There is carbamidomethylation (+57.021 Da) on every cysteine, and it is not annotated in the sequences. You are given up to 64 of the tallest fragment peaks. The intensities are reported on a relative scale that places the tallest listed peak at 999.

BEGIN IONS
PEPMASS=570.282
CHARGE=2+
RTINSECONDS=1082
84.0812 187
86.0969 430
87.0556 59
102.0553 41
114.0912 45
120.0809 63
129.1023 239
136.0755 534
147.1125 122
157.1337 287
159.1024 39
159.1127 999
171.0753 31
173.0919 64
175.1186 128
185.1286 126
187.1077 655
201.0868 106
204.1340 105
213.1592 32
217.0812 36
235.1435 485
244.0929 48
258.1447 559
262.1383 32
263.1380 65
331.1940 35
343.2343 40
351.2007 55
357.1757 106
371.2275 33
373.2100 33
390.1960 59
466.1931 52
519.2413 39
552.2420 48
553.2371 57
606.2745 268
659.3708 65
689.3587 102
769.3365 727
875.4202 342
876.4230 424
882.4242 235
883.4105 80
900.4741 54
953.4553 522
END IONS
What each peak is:
m/z 147.1125: y1 +K
m/z 262.1383: y2 +D
m/z 390.1960: y3 +Q
m/z 519.2413: y4 +E
m/z 606.2745: y5 +S
m/z 769.3365: y6 +Y
m/z 882.4242: y7 +I
m/z 953.4553: y8 +A
m/z 187.1077: b2 +SV
m/z 258.1447: b3 +A
m/z 371.2275: b4 +I
m/z 129.1023: y1-H2O
m/z 159.1127: a2
m/z 343.2343: a4
m/z 157.1337: int(AI-CO)
m/z 185.1286: int(AI)
m/z 217.0812: int(SE)
m/z 244.0929: int(QD)
m/z 84.0812: imm K-NH3
m/z 86.0969: imm L/I
m/z 102.0553: imm E
m/z 136.0755: imm Y
Candidate sequences:
1) SVAIYSEQDK, probability 99%
PTMs: none | Chemical formula: C49H78N12O19 | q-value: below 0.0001 | Source protein: Pyruvate carboxylase (NEZAVI_LOCUS3157, A0A9P0GZW9) | Location: 71-80 | Observed mass: 1138.549 Da | Residues the ladder does not order: S1-V2

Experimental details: Derived from Nezara viridula. Sample conditions: material: salivary glands; sex and stage: mature female; extract: soluble protein extract, trypsin digest. Proteins were subjected to digestion with trypsin. Instrument | Q Exactive Plus.